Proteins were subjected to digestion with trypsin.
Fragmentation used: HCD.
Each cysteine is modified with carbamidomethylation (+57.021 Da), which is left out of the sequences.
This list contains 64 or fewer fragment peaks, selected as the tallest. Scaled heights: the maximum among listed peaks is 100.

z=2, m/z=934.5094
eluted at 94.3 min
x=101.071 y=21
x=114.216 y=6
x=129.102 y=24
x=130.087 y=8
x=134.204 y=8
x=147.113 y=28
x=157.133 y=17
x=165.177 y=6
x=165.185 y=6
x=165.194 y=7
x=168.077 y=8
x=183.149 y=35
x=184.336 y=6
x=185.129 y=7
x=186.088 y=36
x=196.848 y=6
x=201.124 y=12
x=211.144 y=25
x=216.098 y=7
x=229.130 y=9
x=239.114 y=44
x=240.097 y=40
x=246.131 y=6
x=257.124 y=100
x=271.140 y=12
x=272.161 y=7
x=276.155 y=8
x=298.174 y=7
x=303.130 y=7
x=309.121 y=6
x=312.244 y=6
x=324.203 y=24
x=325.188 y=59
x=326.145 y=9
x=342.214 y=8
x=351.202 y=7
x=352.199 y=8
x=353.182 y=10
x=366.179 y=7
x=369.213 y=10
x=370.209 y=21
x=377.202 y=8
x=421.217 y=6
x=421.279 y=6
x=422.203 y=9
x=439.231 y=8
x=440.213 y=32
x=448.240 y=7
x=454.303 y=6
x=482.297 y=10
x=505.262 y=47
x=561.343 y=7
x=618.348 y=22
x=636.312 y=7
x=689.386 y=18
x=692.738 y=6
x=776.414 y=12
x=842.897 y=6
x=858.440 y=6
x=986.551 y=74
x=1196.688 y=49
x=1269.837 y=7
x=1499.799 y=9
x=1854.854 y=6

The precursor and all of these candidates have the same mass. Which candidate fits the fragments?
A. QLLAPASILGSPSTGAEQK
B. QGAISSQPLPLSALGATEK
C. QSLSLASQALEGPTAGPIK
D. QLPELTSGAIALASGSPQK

B; QGAISSQPLPLSALGATEK.

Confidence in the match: 99%
Explained peaks: 147.113 y1 +K, 276.155 y2 +E, 377.202 y3 +T, 448.240 y4 +A, 505.262 y5 +G, 618.348 y6 +L, 689.386 y7 +A, 776.414 y8 +S, 986.551 y10 +PL, 1196.688 y12 +PL, 186.088 b2 +QG, 257.124 b3 +A, 370.209 b4 +I, 129.102 y1-H2O, 130.087 y1-NH3, 168.077 b2-H2O, 239.114 b3-H2O, 240.097 b3-NH3, 352.199 b4-H2O, 353.182 b4-NH3, 439.231 b5-H2O, 440.213 b5-NH3, 101.071 a1, 229.130 a3, 342.214 a4, 157.133 internal AI-CO, 183.149 internal PL-CO, 185.129 internal AI, 201.124 internal IS, 211.144 internal PL, 216.098 internal SQ, 272.161 internal AIS, 298.174 internal PLS, 303.130 internal SSQ, 369.213 internal PLSA, 421.279 internal PLPL, 482.297 internal PLSAL